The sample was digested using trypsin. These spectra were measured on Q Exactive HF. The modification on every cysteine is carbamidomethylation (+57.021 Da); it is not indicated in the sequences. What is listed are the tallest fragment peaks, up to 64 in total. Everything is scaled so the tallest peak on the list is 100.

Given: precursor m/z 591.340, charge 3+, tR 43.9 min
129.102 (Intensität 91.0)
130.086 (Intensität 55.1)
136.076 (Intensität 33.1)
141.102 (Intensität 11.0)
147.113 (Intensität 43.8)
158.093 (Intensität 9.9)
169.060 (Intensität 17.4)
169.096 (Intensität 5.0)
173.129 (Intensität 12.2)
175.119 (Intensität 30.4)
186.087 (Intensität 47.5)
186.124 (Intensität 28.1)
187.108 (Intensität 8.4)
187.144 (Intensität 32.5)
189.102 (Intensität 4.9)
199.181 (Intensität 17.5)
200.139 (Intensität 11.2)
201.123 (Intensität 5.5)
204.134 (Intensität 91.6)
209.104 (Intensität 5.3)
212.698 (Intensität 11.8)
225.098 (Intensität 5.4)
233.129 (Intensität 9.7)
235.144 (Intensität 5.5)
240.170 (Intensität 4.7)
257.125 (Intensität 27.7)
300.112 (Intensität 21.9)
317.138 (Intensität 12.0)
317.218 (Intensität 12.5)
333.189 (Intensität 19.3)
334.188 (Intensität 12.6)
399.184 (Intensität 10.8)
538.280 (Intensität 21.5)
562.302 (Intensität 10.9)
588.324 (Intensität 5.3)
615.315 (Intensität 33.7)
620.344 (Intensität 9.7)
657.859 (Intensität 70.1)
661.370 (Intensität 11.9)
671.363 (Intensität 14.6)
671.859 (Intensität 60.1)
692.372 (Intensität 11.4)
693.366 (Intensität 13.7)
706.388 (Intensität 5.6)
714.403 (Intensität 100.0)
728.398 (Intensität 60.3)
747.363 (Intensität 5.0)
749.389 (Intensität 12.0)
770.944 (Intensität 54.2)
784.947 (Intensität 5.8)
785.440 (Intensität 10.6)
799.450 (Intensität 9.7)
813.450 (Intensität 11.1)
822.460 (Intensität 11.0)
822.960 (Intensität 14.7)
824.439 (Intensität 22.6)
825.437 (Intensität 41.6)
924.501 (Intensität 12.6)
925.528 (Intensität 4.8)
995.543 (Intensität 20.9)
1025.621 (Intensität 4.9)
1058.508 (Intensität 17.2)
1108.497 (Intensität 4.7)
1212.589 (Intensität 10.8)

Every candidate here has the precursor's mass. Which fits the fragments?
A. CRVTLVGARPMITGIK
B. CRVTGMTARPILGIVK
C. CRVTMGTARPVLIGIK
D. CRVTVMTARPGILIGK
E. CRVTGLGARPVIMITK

D. How many b and y ions match? 5 for A, 3 for B, 7 for C, 11 for D and 4 for E.

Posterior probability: 99%
Peaks accounted for: y1-H2O 129.102 | y1-NH3 130.086 | y1 147.113 | y2-H2O 186.124 | y2-NH3 187.108 | y2 204.134 | b2-NH3 300.112 | b2 317.138 | y3 317.218 | b3-NH3 399.184 | b9++ 538.280 | b11++ 615.315 | b12++ 671.859 | b13++ 728.398 | b6 747.363 | b14++ 784.947 | b15++ 813.450 | b11-NH3 1212.589